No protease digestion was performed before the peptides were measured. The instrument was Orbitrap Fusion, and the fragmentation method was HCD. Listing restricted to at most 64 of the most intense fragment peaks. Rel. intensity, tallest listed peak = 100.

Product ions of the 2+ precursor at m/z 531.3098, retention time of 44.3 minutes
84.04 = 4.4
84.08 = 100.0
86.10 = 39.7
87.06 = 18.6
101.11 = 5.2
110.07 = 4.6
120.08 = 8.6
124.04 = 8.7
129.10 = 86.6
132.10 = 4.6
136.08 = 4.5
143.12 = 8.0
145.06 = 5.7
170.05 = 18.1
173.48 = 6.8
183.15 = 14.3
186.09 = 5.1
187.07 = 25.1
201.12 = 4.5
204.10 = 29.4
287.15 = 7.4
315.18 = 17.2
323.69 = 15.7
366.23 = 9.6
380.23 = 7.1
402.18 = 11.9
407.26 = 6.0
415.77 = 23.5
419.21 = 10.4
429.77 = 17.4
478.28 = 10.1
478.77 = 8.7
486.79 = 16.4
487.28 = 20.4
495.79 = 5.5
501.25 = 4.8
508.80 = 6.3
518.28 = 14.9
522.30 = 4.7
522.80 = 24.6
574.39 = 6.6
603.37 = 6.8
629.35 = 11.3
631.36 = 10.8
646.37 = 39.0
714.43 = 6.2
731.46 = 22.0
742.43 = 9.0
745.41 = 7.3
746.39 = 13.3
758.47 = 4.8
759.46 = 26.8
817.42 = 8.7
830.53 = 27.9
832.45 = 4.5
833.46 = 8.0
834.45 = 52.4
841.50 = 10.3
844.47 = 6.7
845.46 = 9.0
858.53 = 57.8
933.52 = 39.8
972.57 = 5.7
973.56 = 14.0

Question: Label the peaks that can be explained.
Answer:
- 204.10: y_2 +NA
- 834.45: y_7
- 933.52: y_8 +V
- 646.37: b_5
- 323.69: b_5++
- 759.46: b_6 +I
- 380.23: b_6++
- 858.53: b_7 +V
- 429.77: b_7++
- 972.57: b_8 +N
- 486.79: b_8++
- 186.09: y_2-H2O
- 187.07: y_2-NH3
- 817.42: y_7-NH3
- 629.35: b_5-NH3
- 315.18: b_5-NH3++
- 742.43: b_6-NH3
- 841.50: b_7-NH3
- 478.28: b_8-NH3++
- 101.11: a_1
- 731.46: a_6
- 830.53: a_7
- 522.30: precursor-H2O++
- 522.80: precursor-NH3++
- 419.21: internal FRD
- 518.28: internal VFRD
- 84.08: imm K-NH3
- 86.10: imm L/I
- 87.06: imm N
- 120.08: imm F

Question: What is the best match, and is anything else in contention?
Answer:
* KVFRDIVNA, probability 0.99

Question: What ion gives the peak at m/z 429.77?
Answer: The signal at m/z 429.77 is annotated b_7++: the first 7 residues (KVFRDIV), charge 2+.

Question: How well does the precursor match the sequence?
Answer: m/z (calc) = 531.3087; error = +2.0 ppm.